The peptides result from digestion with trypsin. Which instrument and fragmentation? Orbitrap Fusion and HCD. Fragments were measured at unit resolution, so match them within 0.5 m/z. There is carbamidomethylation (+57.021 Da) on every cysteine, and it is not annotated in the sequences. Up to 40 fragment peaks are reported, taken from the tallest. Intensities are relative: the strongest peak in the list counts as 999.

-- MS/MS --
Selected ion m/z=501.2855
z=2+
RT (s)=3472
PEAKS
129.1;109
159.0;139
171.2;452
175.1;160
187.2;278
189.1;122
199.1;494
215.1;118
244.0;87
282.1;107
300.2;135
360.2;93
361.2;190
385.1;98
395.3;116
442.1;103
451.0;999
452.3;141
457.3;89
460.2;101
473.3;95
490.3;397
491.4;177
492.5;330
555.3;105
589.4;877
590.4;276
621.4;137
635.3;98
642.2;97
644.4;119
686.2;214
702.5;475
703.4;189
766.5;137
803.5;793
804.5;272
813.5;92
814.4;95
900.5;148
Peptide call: VVTLEVEGR (0.99)
Formula: C43H76N12O15
Calculated monoisotopic mass: 1000.5553 Da
Mass error: +1.1 ppm
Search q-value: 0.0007
Order not shown by the fragments: E7-G8
Peak annotations:
175.1: y(1)
361.2: y(3)
460.2: y(4)
589.4: y(5)
702.5: y(6)
803.5: y(7)
199.1: b(2)
300.2: b(3)
395.3: b(4)-18
171.2: a(2)
492.5: precursor-18^2
590.4: y(5)+i
703.4: y(6)+i
804.5: y(7)+i